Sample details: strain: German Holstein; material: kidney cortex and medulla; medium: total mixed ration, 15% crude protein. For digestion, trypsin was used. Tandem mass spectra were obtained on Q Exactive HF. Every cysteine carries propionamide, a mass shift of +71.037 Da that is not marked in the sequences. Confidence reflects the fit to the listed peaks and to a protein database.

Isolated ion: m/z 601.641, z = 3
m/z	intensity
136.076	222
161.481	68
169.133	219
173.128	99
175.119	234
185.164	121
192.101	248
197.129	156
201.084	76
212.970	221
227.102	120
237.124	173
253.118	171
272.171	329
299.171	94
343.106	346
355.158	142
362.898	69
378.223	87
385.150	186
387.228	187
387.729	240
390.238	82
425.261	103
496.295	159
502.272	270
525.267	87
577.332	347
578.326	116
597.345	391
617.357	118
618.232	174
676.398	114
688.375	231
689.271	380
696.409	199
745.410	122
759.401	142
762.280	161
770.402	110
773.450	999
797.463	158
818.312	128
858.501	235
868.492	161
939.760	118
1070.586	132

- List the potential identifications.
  {"(pyro)-QGCFQAEIVPVTTTVR": "secure"}

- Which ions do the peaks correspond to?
  - y1, 175.119
- y5, 577.332
- y6, 676.398
- y7, 773.450
- y7++, 387.228
- b3, 343.106
- b5, 618.232
- b6, 689.271
- b7, 818.312
- y7-H2O++, 378.223
Looks chimeric with: YTPEQVAM(ox)ATVTALHR/3 at m/z 601.97, with y3 425.261, y4 496.295, y5 597.345, y7 797.463